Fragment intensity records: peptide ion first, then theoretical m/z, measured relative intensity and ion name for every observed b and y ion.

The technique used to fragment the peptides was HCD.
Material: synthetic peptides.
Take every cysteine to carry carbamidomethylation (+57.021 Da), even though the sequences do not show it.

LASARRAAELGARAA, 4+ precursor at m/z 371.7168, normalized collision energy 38
161.0921 10 y2
185.1284 7 b2
194.6188 2 y4++
272.1605 4 b3
317.1932 15 y3
328.2036 7 b6++
343.1976 3 b4
381.2231 7 y11+++
388.2303 22 y4
399.2407 9 b8++
404.9022 6 y12+++
433.9128 50 y13+++
445.2518 100 y5
457.5919 55 y14+++
463.7620 27 b9++
493.2805 7 y10++
558.3358 33 y6
571.3311 3 y11++
584.3333 3 b12++
687.3784 13 y7
758.4155 8 y8
829.4526 5 y9

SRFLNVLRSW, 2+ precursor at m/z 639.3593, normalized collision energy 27
205.0972 100 y1
244.1404 10 b2
292.1292 25 y2
448.2303 7 y3
493.7983 25 b8++
561.3143 5 y4
618.3358 8 b5
660.3828 7 y5
717.4042 10 b6
774.4257 10 y6
830.4883 10 b7
887.5098 10 y7
1034.5781 23 y8

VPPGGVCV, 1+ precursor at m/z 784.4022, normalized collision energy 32
197.1284 16 b2
278.1169 4 y2
294.1812 1 b3
351.2027 3 b4
408.2242 11 b5
507.2926 25 b6
588.2810 36 y6
667.3232 9 b7
685.3338 100 y7